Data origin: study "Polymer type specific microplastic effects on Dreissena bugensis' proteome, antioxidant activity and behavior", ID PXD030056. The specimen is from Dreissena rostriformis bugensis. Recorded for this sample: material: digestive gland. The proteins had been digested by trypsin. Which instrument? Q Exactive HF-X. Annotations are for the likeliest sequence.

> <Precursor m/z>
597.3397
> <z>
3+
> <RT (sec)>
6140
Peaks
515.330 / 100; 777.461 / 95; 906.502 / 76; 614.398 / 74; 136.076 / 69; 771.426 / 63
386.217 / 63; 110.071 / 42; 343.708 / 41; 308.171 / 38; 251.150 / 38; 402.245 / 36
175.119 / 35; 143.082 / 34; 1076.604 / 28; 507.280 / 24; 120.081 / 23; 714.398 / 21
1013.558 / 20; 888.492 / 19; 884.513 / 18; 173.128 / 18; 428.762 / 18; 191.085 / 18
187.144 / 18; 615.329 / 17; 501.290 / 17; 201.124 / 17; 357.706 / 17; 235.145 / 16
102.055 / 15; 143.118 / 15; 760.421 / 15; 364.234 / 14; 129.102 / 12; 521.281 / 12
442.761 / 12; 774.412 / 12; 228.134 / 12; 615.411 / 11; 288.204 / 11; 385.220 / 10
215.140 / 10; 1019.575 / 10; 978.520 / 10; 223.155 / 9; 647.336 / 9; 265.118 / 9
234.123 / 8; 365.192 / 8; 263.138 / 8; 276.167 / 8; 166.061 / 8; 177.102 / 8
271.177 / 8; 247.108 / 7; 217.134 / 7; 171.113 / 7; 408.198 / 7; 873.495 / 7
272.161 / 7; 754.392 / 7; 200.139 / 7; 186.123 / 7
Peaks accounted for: no assignments
Likeliest peptide: unassigned